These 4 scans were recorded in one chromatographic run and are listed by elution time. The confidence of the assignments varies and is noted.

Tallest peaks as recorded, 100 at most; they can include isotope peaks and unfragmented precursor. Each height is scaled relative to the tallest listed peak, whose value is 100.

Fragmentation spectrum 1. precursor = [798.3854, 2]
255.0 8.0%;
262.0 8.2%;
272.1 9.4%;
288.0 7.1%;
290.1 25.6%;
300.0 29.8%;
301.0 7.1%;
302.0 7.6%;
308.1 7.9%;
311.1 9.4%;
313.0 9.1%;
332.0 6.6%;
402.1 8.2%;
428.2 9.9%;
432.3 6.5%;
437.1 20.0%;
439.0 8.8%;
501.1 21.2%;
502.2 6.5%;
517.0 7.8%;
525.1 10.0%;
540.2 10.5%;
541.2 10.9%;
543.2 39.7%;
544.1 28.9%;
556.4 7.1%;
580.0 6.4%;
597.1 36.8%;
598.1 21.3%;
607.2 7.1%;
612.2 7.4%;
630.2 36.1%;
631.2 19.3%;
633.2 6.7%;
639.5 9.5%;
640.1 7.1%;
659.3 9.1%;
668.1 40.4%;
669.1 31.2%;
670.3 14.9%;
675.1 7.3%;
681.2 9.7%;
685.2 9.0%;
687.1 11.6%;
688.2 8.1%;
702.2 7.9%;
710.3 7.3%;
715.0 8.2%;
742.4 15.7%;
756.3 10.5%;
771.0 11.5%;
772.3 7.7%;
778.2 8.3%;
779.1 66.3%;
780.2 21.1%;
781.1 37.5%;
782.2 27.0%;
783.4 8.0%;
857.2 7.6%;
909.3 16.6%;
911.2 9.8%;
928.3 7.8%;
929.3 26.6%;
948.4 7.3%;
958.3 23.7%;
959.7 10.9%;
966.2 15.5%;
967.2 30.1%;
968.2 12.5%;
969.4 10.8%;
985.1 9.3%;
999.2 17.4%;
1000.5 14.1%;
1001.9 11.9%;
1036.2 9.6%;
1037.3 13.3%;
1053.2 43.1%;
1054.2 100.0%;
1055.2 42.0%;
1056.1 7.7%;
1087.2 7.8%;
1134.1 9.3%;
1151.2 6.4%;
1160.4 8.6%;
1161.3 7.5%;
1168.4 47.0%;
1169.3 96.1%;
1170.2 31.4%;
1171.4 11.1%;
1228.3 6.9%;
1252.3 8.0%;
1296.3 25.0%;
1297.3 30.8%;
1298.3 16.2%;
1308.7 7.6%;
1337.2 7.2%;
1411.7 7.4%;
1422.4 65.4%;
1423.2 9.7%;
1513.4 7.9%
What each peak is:
  272.1 a(2)
  290.1 y(2)
  300.0 b(2)
  428.2 b(3)
  437.1 y(3)
  525.1 b(4)-H2O
  543.2 b(4)
  580.0 y(4)-NH3
  597.1 y(4)
  612.2 b(5)-H2O
  630.2 b(5)
  631.2 b(5) isotope
  668.1 y(5)
  687.1 b(6)
  778.2 y(6)-H2O
  909.3 y(7)
  928.3 b(8)
  948.4 y(8)-H2O
  966.2 y(8)
  1053.2 y(9)
  1168.4 y(10)
Suggested sequence: LWKDSGIQAC[Carbamidomethyl]FDR
Certainty: 99%
Explained intensity: 26%
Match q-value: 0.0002
Protein's organism: Mus musculus
Stretches of unproven order: L1-W2, I7-Q8, D12-R13

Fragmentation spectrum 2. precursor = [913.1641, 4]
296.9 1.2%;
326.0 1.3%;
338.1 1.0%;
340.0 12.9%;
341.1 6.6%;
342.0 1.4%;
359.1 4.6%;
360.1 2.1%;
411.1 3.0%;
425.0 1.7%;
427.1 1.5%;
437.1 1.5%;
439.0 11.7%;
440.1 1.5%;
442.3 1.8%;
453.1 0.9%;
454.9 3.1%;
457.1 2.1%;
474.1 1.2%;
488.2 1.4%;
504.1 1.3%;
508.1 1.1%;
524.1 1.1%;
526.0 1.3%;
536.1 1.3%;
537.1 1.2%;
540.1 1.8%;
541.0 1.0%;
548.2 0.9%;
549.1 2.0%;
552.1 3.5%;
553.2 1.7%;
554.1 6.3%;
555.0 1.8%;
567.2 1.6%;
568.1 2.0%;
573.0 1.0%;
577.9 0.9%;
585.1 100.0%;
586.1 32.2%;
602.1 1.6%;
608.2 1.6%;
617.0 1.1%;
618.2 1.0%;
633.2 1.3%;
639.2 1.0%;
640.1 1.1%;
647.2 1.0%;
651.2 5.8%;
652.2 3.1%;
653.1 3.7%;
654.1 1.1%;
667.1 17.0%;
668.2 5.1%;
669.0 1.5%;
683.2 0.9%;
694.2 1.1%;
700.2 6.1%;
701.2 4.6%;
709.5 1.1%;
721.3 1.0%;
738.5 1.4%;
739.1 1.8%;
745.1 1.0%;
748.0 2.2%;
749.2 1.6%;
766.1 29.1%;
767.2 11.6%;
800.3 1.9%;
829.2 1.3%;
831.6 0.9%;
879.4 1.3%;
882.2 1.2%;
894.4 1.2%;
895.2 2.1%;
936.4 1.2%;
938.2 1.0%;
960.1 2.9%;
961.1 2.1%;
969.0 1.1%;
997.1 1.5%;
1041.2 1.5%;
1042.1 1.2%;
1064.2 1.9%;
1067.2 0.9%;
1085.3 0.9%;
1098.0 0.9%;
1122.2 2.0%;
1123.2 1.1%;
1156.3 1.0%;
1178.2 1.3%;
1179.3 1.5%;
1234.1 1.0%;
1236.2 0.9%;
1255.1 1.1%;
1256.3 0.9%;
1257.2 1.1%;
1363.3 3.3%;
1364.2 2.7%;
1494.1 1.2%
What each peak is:
  554.1 y(4)-H2O
  555.0 y(4)-H2O isotope
  700.2 y(5)
  960.1 y(7)
  961.1 y(7) isotope
  1363.3 b(12)
  1364.2 b(12) isotope
Suggested sequence: IQVFEKGDFNGQMYETTEDC[Carbamidomethyl]PSIMEQFHLR
Certainty: 90%
Explained intensity: 7%
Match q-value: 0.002
Protein's organism: Mus musculus
Stretches of unproven order: I1-Q12, M13-I23, M24-E25, Q26-R30

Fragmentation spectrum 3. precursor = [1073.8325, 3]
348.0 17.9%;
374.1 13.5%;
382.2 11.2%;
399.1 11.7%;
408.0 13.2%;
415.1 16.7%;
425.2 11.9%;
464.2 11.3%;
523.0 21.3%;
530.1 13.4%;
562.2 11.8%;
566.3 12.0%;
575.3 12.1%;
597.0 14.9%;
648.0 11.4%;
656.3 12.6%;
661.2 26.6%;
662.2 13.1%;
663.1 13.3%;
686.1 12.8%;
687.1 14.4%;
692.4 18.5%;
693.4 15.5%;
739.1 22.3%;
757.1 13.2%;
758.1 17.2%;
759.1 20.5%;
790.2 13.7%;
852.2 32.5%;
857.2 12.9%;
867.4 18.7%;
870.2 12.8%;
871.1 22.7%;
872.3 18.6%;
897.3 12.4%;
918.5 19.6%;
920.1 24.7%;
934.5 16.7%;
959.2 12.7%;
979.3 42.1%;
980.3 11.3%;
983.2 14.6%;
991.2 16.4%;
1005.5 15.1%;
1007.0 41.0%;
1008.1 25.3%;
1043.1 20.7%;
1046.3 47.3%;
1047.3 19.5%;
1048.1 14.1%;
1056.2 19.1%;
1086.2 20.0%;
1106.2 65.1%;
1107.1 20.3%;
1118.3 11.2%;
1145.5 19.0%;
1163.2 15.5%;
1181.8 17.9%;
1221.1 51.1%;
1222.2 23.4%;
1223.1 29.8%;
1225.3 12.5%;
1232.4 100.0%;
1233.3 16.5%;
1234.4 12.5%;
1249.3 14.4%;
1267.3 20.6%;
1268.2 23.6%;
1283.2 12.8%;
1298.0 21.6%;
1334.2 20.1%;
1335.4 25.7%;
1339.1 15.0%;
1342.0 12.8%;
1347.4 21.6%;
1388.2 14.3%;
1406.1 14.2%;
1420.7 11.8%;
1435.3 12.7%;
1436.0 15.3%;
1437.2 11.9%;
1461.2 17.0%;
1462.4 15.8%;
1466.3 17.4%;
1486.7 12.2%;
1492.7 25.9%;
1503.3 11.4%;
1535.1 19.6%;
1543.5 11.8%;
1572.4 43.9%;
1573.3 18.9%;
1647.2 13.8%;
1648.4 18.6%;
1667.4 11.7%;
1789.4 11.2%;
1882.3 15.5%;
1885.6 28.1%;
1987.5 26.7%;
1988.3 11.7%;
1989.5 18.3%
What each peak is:
  408.0 b(3)
  523.0 b(4)
  562.2 y(5)
  661.2 y(6)
  662.2 y(6) isotope
  757.1 b(6)
  790.2 y(7)
  852.2 b(7)-H2O
  870.2 b(7)
  1007.0 b(8)
  1008.1 b(8) isotope
  1046.3 y(9)
  1047.3 y(9) isotope
  1106.2 b(9)
  1145.5 y(10)
  1221.1 b(10)
  1222.2 b(10) isotope
  1232.4 y(11)
  1233.3 y(11) isotope
  1267.3 y(22)++
  1334.2 b(11)
  1347.4 y(12)
  1435.3 b(12)
  1486.7 y(25)++
  1572.4 b(13)
  1573.3 b(13) isotope
  1885.6 y(16)
  1987.5 b(16)
Suggested sequence: SC[Carbamidomethyl]C[Carbamidomethyl]DYALHVDITHWNDSVKQEVQSLSK
Certainty: 99%
Explained intensity: 40%
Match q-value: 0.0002
Protein's organism: Mus musculus
Stretches of unproven order: S1-C2, W14-N15, K19-Q20, Q23-K27

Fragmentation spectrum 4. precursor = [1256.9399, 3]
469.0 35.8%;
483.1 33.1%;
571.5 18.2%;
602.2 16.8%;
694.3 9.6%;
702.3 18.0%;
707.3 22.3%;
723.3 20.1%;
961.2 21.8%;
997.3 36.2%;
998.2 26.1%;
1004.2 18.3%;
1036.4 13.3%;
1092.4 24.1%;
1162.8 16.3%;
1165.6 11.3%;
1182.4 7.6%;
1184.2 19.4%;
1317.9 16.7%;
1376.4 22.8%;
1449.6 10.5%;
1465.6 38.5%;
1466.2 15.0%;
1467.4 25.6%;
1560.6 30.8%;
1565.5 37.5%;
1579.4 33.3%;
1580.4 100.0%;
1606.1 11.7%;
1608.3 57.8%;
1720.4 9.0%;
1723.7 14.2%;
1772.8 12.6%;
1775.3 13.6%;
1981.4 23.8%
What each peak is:
  483.1 b(4)
  602.2 b(11)++
  707.3 y(6)
  961.2 y(9)-NH3
  1182.4 y(11)
  1449.6 a(13)
  1465.6 y(14)
  1466.2 b(27)-H2O++
  1580.4 b(29)++
  1606.1 y(29)-H2O++
Suggested sequence: VFVHGDDLDGFFQEIDENILPADFGGTLPKYDGK
Certainty: 60%

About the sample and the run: The analysed material came from Mus musculus. Protease for the digest: trypsin. The measurements were made on LTQ Orbitrap Velos. Expect fragment mass errors of up to 0.5 m/z.